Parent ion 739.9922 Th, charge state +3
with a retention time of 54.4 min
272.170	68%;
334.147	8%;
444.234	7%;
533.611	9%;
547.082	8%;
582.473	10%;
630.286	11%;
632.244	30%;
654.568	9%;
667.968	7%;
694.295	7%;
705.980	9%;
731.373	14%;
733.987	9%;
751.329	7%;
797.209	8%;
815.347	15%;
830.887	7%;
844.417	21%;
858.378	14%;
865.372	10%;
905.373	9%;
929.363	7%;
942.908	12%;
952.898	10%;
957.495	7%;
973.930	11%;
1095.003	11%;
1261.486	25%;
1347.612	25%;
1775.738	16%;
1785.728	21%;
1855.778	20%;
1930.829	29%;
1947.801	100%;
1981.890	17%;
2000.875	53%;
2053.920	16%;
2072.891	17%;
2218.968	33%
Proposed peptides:
#1 FAVDASNLFNEIGLTEGDPR with an iron(III) ion in place of three protons (+52.911 Da); the site is not settled (possible)
Fragment matches:
272.170	68% [y2];
334.147	8% [?];
444.234	7% [?];
533.611	9% [?];
547.082	8% [?];
582.473	10% [?];
630.286	11% [?];
632.244	30% [?];
654.568	9% [?];
667.968	7% [?];
694.295	7% [?];
705.980	9% [?];
731.373	14% [?];
733.987	9% [p-H2O³⁺];
751.329	7% [?];
797.209	8% [?];
815.347	15% [?];
830.887	7% [?];
844.417	21% [y8];
858.378	14% [?];
865.372	10% [?];
905.373	9% [?];
929.363	7% [?];
942.908	12% [?];
952.898	10% [?];
957.495	7% [y9];
973.930	11% [?];
1095.003	11% [?];
1261.486	25% [b11];
1347.612	25% [?];
1775.738	16% [?];
1785.728	21% [y16];
1855.778	20% [?];
1930.829	29% [?];
1947.801	100% [?];
1981.890	17% [?];
2000.875	53% [?];
2053.920	16% [?];
2072.891	17% [?];
2218.968	33% [?]

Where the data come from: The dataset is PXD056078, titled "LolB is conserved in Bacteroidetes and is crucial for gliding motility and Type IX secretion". The origin of the sample is Flavobacterium johnsoniae. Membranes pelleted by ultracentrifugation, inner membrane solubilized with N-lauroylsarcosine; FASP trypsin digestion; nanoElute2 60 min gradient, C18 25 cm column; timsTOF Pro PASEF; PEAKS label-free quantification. Protease used: trypsin. The peptides were measured on timsTOF Pro.